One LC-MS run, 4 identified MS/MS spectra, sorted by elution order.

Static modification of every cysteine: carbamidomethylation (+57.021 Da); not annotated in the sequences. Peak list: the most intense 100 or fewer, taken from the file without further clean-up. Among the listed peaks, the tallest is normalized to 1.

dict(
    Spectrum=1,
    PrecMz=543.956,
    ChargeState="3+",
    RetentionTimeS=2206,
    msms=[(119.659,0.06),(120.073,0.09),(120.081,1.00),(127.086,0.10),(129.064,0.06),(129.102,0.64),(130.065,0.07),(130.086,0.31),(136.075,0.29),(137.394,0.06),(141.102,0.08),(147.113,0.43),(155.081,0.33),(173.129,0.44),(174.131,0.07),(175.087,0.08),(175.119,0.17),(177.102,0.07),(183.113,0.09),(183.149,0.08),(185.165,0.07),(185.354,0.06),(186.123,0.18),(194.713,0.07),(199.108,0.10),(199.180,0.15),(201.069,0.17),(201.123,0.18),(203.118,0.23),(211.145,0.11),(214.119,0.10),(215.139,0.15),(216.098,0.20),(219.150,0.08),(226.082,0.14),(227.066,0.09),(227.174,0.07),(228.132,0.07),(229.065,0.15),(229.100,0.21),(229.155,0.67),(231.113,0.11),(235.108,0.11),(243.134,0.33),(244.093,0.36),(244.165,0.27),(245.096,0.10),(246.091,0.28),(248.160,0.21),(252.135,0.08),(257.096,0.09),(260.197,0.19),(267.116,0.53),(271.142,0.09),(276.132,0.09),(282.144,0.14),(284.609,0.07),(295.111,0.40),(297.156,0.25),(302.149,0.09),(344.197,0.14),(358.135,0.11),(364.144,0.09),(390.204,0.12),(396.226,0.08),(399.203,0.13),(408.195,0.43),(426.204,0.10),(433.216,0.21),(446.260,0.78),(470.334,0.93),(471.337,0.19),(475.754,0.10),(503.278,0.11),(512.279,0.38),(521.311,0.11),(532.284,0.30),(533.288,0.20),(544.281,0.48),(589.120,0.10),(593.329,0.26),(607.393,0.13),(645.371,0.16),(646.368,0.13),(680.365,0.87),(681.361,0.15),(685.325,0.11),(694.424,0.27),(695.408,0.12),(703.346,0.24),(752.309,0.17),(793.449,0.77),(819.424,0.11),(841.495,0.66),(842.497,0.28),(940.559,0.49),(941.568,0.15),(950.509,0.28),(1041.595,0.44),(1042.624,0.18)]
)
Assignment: MNENVTVFSHPLIK selected as M+1 (confident)
PTMs: none; Chemical formula: C73H117N19O21S; Intensity explained: 28%; Bond coverage: 9 of 13; Organism: Anaerostipes caccae
Identified fragments: 147.113 y1 | 260.197 y2 | 470.334 y4 | 607.393 y5 | 694.424 y6 | 841.495 y7 | 940.559 y8 | 521.311 y9 2+ | 246.091 b2 | 685.325 b12 2+ | 129.102 y1-H2O | 130.086 y1-NH3 | 229.065 b2-NH3 | 358.135 int(NEN) | 120.081 imm F | 471.337 y4 M+1 | 842.497 y7 M+1 | 941.568 y8 M+1

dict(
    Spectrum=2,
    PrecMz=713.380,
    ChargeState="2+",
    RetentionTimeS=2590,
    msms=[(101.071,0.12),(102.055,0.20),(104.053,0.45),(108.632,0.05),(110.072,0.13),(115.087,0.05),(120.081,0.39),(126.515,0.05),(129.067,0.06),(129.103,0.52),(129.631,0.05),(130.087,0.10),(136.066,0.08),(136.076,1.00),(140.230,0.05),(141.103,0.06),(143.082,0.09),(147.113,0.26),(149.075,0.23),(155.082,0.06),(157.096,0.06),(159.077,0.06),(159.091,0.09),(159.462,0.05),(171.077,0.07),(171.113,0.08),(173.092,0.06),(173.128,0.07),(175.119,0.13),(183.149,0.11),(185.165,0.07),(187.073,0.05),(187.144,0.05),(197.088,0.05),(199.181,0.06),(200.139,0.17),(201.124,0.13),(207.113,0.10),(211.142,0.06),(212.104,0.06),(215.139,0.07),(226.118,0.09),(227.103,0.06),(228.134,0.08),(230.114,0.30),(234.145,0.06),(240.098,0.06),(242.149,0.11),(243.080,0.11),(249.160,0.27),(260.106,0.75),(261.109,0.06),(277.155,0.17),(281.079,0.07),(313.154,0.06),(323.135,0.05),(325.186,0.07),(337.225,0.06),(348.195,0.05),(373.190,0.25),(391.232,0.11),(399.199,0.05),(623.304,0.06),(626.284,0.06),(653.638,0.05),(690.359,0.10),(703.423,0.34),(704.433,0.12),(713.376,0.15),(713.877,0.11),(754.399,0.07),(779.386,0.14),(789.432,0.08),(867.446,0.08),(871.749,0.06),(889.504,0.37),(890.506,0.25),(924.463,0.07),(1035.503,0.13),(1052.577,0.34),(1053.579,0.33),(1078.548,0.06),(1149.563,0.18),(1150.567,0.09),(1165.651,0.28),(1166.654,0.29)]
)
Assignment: MQLYWGVRPFK selected as M+1 (confident)
PTMs: none; Chemical formula: C69H101N17O14S; Intensity explained: 49%; Bond coverage: 6 of 10; Organism: Anaerostipes caccae
Identified fragments: 147.113 y1 | 391.232 y3 | 703.423 y6 | 889.504 y7 | 1165.651 y9 | 260.106 b2 | 373.190 b3 | 129.103 y1-H2O | 130.087 y1-NH3 | 277.155 y2-NH3 | 243.080 b2-NH3 | 157.096 int(GV) | 242.149 int(QL) | 101.071 imm Q | 104.053 imm M | 120.081 imm F | 136.076 imm Y | 159.091 imm W | 261.109 b2 M+1 | 890.506 y7 M+1 | 1166.654 y9 M+1

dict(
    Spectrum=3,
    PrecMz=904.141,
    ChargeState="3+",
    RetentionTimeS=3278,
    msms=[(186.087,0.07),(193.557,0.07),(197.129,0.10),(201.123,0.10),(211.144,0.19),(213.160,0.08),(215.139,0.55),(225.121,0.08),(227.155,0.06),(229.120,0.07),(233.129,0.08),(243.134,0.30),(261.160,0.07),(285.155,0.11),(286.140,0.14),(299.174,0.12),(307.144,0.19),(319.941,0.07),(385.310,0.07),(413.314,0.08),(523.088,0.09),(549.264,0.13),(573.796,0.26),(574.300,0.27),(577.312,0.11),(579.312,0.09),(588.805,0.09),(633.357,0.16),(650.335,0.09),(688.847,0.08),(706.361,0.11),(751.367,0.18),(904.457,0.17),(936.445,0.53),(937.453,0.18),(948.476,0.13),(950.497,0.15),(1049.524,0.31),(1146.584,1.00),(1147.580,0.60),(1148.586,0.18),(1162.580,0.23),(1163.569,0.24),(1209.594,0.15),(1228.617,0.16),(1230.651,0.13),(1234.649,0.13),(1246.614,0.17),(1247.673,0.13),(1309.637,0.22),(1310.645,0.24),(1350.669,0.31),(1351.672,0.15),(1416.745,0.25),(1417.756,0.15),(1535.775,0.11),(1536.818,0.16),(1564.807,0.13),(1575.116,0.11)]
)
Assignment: ELLDGSPVHVGAAIGFPLGQTTLECK selected as M+1 (probable)
PTMs: only the fixed ones; Chemical formula: C120H193N31O38S; Intensity explained: 63%; Bond coverage: 10 of 25; Organism: Anaerostipes caccae
Identified fragments: 307.144 y2 | 549.264 y4 | 751.367 y6 | 936.445 y8 | 1049.524 y9 | 1146.584 y10 | 573.796 y10 2+ | 1350.669 y12 | 243.134 b2 | 948.476 b9 | 1416.745 b15 | 225.121 b2-H2O | 1228.617 b13-H2O | 215.139 a2 | 186.087 int(GQ) | 197.129 int(PV) | 201.123 int(LD-CO) | 211.144 int(PL) | 229.120 int(LD) | 286.140 int(LDG) | 299.174 int(LGQ) | 574.300 y10 2+ M+1 | 937.453 y8 M+1 | 1147.580 y10 M+1 | 1148.586 y10 M+2 | 1351.672 y12 M+1 | 1417.756 b15 M+1

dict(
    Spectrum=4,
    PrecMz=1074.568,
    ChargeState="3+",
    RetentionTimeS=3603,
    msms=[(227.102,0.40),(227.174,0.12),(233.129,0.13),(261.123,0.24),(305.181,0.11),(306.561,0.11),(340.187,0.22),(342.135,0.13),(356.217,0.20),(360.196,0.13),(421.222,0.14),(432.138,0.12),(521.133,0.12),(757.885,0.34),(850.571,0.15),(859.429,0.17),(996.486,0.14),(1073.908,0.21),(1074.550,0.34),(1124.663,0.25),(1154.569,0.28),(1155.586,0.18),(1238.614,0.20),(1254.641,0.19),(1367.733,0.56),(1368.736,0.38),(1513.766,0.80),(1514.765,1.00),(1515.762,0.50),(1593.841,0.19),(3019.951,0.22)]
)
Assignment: LLEVLKDVDVQDPEIPYVSNTTAEFVASK selected as M+2 (probable)
PTMs: none; Chemical formula: C145H231N33O49; Intensity explained: 56%; Bond coverage: 8 of 28; Organism: Anaerostipes caccae
Identified fragments: 305.181 y3 | 1154.569 y11 | 1513.766 y14 | 227.174 b2 | 356.217 b3 | 1124.663 b10 | 1367.733 b12 | 1593.841 b14 | 340.187 int(PEI) | 1368.736 b12 M+1 | 1514.765 y14 M+1 | 1515.762 y14 M+2

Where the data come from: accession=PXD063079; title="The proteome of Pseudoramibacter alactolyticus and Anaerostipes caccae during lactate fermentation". Species listed for the study: Anaerostipes caccae and Pseudoramibacter alactolyticus. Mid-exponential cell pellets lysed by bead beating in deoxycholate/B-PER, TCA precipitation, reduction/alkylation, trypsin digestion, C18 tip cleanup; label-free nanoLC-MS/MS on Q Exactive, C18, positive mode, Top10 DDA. The sample: material: cells; time: mid-exponential phase. Peptides were produced with trypsin as the protease. The peptide ions were fragmented by HCD; the mass spectrometer was Q Exactive.